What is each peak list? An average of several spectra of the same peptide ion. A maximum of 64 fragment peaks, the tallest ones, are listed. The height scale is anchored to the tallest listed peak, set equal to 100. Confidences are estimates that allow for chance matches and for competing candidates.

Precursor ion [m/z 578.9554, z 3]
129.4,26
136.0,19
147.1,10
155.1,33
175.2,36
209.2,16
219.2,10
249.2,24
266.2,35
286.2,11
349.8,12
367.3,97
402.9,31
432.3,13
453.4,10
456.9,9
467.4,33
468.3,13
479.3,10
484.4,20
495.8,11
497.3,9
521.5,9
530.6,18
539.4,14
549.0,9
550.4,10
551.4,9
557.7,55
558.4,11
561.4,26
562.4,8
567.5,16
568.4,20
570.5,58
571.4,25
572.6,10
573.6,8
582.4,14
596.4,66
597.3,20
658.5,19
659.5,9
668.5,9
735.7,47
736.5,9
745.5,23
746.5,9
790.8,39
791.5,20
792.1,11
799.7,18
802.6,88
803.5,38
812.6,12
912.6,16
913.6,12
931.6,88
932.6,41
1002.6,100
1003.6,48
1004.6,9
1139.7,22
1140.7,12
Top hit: HQGSSVHAEGSSSPVIR (0.99)
PTMs: none | Calculated mass: 1733.8445 Da | Bonds covered: 12 of 16 | Residues whose order the peaks leave open: G3-S5, P14-I16
Peak labels: 175.2 y1; 249.2 b2-17 or b5^2+; 266.2 b2; 367.3 b7^2+; 402.9 b8^2+; 467.4 b9^2+; 479.3 b5-18; 484.4 y4; 495.8 b10^2+; 497.3 b5; 539.4 b11^2+; 570.5 y11^2+; 571.4 y5; 572.6 y5 iso1; 596.4 b6; 597.3 b6 iso1; 658.5 y6; 659.5 y6 iso1; 735.7 y15^2+; 745.5 y7; 746.5 y7 iso1; 799.7 y16^2+; 802.6 y8; 803.5 y8 iso1; 931.6 y9; 932.6 y9 iso1; 1002.6 y10; 1003.6 y10 iso1; 1139.7 y11; 1140.7 y11 iso1

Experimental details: organism=Zea mays. Acquired with HCD fragmentation. Fragment tolerance: 0.5 m/z.